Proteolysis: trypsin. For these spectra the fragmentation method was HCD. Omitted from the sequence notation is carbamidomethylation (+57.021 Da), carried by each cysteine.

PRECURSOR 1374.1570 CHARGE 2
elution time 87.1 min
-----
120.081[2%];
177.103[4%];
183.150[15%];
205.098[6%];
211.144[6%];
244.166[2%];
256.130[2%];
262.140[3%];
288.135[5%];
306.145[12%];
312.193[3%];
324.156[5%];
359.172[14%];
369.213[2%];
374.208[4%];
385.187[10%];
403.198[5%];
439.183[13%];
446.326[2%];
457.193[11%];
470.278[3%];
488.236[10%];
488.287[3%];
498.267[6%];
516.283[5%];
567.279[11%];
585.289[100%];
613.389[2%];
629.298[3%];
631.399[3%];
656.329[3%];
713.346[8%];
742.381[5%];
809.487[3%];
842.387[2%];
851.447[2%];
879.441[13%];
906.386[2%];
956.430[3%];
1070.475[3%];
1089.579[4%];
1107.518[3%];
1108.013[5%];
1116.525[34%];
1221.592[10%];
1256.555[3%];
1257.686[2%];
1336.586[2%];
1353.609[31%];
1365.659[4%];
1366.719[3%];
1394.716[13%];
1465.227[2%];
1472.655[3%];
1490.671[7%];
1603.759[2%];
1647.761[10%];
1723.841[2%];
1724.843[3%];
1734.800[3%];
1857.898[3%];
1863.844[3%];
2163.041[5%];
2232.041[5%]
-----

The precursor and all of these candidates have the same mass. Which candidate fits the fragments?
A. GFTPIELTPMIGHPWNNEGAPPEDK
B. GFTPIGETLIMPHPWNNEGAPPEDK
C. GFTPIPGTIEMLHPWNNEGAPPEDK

Option C: GFTPIPGTIEMLHPWNNEGAPPEDK. b and y ion matches: 20 for A, 20 for B and 23 for C.

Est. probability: 99%
Fragment assignments: 120.08 (immonium F), 177.10 (a2), 183.15 (int(PI-CO)), 205.10 (b2), 211.14 (int(PI)), 256.13 (int(PGT)), 262.14 (y2), 288.14 (b3-H2O), 306.15 (b3), 312.19 (int(TPI)), 324.16 (int(PPE)), 369.21 (int(IPGT)), 385.19 (b4-H2O), 403.20 (b4), 439.18 (int(PPED)), 488.24 (y4), 488.29 (a5), 498.27 (b5-H2O), 516.28 (b5), 567.28 (y5-H2O), 585.29 (y5), 629.30 (int(PGTIEM)), 656.33 (y6), 713.35 (y7), 842.39 (y8), 956.43 (y9), 1070.48 (y10), 1107.52 (y20-H2O 2+), 1108.01 (y20-NH3 2+), 1116.53 (y20 2+), 1221.59 (y22 2+), 1256.56 (y11), 1336.59 (y12-NH3), 1353.61 (y12), 1365.66 (precursor-NH3 2+), 1366.72 (a13), 1394.72 (b13), 1472.66 (y13-H2O), 1490.67 (y13), 1603.76 (y14), 1734.80 (y15), 1863.84 (y16), 2163.04 (b20), 2232.04 (y20)